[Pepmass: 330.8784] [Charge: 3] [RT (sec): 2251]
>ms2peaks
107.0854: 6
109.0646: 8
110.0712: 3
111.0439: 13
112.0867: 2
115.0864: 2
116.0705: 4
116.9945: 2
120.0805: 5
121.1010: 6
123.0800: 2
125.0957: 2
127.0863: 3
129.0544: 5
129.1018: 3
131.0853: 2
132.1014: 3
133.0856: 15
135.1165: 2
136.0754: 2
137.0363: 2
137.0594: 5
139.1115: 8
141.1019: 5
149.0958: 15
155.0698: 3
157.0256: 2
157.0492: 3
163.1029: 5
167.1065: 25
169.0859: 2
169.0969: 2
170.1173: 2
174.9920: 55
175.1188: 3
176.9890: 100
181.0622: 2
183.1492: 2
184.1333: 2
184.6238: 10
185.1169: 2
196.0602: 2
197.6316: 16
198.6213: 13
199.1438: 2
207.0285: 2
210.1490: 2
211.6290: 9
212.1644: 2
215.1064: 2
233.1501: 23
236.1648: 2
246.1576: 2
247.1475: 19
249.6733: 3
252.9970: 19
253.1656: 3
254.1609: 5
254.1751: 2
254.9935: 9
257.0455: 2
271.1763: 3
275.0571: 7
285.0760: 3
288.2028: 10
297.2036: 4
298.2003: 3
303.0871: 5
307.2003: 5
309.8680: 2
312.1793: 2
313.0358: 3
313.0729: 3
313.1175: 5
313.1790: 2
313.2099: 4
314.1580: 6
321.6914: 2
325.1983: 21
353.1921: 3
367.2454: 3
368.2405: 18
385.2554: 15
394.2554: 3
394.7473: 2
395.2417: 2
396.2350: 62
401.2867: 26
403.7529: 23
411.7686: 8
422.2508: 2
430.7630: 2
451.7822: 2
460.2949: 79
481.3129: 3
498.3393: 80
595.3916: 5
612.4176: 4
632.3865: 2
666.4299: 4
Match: APRAPLRLP - 0.50 or APARPLRLP - 0.25 or another sequence or form - 0.25
Two adjacent residues could be the other way round.
Neutral mass: 989.613 Da
Ions assigned for the leading candidate: [(112.0867, "R-NH3 immonium"), (116.0705, "y1"), (141.1019, "a2"), (163.1029, "b3++"), (169.0969, "b2"), (198.6213, "b4++"), (247.1475, "b5++"), (249.6733, "y4++"), (297.2036, "a3"), (298.2003, "y5++"), (307.2003, "y8+++"), (325.1983, "b3"), (367.2454, "y3-H2O"), (368.2405, "a4"), (385.2554, "y3"), (396.2350, "b4"), (411.7686, "y7++"), (422.2508, "internal PRAP"), (451.7822, "y8-NH3++"), (460.2949, "y8++"), (481.3129, "y4-NH3"), (498.3393, "y4"), (595.3916, "y5"), (666.4299, "y6")]

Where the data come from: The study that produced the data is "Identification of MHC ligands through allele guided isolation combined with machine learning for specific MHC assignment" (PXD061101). Source organism: Homo sapiens. Digestion enzyme: none used. Fragmentation was carried out by HCD, with Q Exactive as the instrument.